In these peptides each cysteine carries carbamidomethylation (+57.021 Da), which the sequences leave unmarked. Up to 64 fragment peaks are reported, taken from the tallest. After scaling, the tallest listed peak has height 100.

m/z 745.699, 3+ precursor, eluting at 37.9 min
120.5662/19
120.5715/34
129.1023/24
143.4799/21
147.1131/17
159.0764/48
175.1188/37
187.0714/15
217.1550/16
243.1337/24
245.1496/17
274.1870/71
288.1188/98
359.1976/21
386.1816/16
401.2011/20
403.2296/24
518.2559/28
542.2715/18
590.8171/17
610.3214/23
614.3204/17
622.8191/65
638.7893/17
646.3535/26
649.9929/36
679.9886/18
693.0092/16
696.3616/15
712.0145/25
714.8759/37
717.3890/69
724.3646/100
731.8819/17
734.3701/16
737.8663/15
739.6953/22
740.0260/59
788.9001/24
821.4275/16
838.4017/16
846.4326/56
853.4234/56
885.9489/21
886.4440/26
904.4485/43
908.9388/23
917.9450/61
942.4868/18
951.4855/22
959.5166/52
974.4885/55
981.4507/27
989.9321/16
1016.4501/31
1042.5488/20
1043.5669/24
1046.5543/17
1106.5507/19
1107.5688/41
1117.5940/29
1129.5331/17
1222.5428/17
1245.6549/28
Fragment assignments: 175.1188 y(1) +R, 274.1870 y(2) +V, 403.2296 y(3) +E, 518.2559 y(4) +D, 646.3535 y(5) +K, 717.3890 y(6) +A, 359.1976 y(6)(2+), 846.4326 y(7) +E, 959.5166 y(8) +L, 1106.5507 y(9) +M[Oxidation], 610.3214 y(10)(2+) +I, 731.8819 y(12)(2+) +KD, 788.9001 y(13)(2+) +N, 853.4234 y(14)(2+) +E, 917.9450 y(15)(2+) +E, 974.4885 y(16)(2+) +L, 649.9929 y(16)(3+), 693.0092 y(17)(3+) +E, 712.0145 y(18)(3+) +G, 159.0764 b(2) +TG, 288.1188 b(3) +E, 401.2011 b(4) +L, 1016.4501 b(9), 1129.5331 b(10) +I, 638.7893 b(11)(2+) +M[Oxidation], 981.4507 b(17)(2+), 942.4868 y(8)-NH3, 1042.5488 y(9)-CH4SO, 821.4275 y(14)-CH4SO(2+), 885.9489 y(15)-CH4SO(2+), 908.9388 y(15)-H2O(2+), 724.3646 prec-CH4SO(3+), 739.6953 prec-H2O(3+), 740.0260 prec-NH3(3+), 187.0714 internal-GE, 243.1337 internal-EL, 886.4440 y(15)-CH4SO(2+) isotope
Proposed sequence: TGELEENKDIM[Oxidation]LEAKDEVR (0.99)
Mods: oxidation on M11; Elemental formula: C92H155N25O37S; Calculated mass: 2234.0736 Da; Explained intensity: 67%; From protein: Chromosome condensation protein dpy-27 (dpy-27, P48996); Residues: 354-372; Species: Caenorhabditis elegans; Measured neutral mass: 2234.075 Da

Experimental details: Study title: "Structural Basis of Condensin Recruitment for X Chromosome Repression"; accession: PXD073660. The analysed material came from Caenorhabditis elegans. Experimental condition: treatment: BS3 cross-linking; dose: 0.5 mM BS3; extract: in-gel trypsin digest of cross-linked bands. The protease here was trypsin. Instrument: Orbitrap Ascend.